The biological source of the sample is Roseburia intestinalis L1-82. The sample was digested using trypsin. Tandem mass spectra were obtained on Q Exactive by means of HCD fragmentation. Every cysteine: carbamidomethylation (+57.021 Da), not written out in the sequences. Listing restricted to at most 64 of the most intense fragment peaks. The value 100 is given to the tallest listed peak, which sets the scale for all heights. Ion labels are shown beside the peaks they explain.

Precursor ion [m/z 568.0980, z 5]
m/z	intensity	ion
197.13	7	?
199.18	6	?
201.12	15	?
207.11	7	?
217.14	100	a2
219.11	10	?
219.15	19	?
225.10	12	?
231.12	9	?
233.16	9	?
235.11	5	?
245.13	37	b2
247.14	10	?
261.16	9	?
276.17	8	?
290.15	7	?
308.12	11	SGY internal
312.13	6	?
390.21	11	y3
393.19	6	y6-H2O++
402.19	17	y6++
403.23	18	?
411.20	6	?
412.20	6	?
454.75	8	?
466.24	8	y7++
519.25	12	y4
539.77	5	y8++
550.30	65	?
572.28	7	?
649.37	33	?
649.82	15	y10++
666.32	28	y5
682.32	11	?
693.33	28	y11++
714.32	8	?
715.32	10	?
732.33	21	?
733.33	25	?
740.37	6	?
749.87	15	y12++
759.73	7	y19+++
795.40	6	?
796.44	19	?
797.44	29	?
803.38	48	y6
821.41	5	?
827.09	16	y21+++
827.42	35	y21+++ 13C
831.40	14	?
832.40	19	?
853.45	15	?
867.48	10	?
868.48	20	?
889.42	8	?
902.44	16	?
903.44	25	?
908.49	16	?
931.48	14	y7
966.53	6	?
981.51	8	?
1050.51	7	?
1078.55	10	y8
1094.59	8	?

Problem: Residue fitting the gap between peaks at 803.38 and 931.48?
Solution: The gap comes to 128.10. The residue that fits is lysine (K), residue mass 128.09.

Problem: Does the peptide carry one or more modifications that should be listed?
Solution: Negative.

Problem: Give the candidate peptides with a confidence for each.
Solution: IMISDVNRPALQLSGYFKHFEQSR 99%
Apparently also in the isolation window: SHSVYTGVAFVFIDR (3+, m/z 566.63): b2 225.10, y2 290.15, b3 312.13, y3 403.23, b4 411.20, y4 550.30, y5 649.37, b7 732.33, y6 796.44, b8 831.40, y7 867.48, b9 902.44, y8 966.53